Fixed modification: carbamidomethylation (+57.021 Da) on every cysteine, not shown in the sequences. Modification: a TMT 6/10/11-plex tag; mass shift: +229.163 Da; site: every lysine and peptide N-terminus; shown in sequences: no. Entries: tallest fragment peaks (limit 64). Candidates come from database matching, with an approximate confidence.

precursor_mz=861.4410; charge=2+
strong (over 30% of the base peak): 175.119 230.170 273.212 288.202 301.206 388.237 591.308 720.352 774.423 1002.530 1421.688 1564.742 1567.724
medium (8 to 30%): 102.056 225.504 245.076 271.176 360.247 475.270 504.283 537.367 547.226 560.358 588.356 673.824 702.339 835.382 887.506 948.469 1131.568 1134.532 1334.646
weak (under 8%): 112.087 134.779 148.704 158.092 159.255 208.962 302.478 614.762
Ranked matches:
1. ASSLGEIDESSELR: confident, 99%
PTMs: only the fixed ones
Chemical formula: C68[13C]4H121N18[15N]O29
Calculated mass: 1720.8682 Da
Mass error: -0.4 ppm
Intensity explained: 87%
Cleavages seen: 11 of 13
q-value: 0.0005
Protein match: Serine/threonine-protein kinase N2 (PKN2, Q16513)
Position in protein: 581-594
Stretches of unproven order: G5-E6, S11-E12
Matched peaks:
mz,ion
102.056,E immonium
112.087,R-NH3 immonium
158.092,y1-NH3
175.119,y1
230.170,whole tag
245.076,int. DE
271.176,y2-NH3
273.212,a1
288.202,y2
301.206,b1
360.247,a2
388.237,b2
475.270,b3
504.283,y4
560.358,a4
588.356,b4
591.308,y5
702.339,y6-H2O
720.352,y6
774.423,b6
835.382,y7
887.506,b7
948.469,y8
1002.530,b8
1131.568,b9
1134.532,y10
1334.646,y12
1421.688,y13

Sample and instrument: The sample was prepared from Homo sapiens. The peptides result from digestion with trypsin.